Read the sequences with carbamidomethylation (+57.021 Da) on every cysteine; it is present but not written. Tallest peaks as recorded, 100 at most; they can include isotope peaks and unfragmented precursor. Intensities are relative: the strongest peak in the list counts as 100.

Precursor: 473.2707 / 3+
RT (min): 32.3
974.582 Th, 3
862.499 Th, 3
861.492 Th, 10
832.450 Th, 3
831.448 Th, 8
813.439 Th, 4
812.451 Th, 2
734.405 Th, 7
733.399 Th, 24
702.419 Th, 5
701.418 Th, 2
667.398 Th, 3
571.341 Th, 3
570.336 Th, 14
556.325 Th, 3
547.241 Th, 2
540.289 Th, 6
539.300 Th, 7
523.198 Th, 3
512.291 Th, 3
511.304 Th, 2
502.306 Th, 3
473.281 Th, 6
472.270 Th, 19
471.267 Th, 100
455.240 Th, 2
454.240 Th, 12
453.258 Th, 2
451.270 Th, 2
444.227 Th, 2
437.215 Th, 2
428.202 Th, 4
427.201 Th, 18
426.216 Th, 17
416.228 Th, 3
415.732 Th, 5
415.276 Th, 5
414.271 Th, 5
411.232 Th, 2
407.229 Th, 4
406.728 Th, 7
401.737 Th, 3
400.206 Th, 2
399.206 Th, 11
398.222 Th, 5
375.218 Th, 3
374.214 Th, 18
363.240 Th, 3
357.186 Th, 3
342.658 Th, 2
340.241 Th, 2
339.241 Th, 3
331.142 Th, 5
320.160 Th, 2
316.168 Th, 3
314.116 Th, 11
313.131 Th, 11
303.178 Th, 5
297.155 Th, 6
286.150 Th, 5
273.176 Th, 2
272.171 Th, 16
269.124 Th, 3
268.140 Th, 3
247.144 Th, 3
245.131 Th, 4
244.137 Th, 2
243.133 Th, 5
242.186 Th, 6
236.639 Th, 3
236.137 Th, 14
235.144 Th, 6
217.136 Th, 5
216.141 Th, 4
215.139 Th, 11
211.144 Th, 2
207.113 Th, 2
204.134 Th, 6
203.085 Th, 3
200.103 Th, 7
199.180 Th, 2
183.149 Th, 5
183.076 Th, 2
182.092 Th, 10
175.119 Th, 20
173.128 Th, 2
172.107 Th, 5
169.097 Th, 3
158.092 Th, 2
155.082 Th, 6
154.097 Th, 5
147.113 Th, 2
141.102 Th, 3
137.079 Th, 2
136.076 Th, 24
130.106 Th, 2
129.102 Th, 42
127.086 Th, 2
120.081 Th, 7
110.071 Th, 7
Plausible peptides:
  QAMLIKYVPAQR (secure)
Mods: none; Theoretical neutral mass: 1416.7911 Da; Matched intensity: 66%; Residues whose order the peaks leave open: Q1-A2
Explained peaks:
ion	m/z
y1 +R	175.12
y2 +Q	303.18
y3 +A	374.21
y4 +P	471.27
y4 2+	236.14
y5 +V	570.34
y6 +Y	733.40
y7 +K	861.49
y8 +I	974.58
b2 +QA	200.10
b3 +M	331.14
b4 +L	444.23
y1-NH3	158.09
y2-NH3	286.15
y3-NH3	357.19
y4-H2O	453.26
y4-NH3	454.24
b2-H2O	182.09
b2-NH3	183.08
b3-H2O	313.13
b3-NH3	314.12
b4-H2O	426.22
b4-NH3	427.20
b5-H2O	539.30
b5-NH3	540.29
b6-H2O	667.40
b7-NH3	831.45
b7-H2O 2+	415.73
b7-NH3 2+	416.23
a2	172.11
internal-PA-CO	141.10
internal-PA	169.10
internal-AM	203.09
internal-ML-CO	217.14
internal-IK	242.19
internal-ML	245.13
internal-PAQ	297.16
internal-AML	316.17
Imm-Y	136.08
Imm-Y isotope	137.08
y4 2+ isotope	236.64
y3 isotope	375.22
b4-NH3 isotope	428.20
y4-NH3 isotope	455.24
y4 isotope	472.27
y5 isotope	571.34
y6 isotope	734.41
b7-NH3 isotope	832.45
y7 isotope	862.50

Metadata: Sample details: run type: standard. Which fragmentation method? HCD. No biological sample was used; the peptides were synthesised.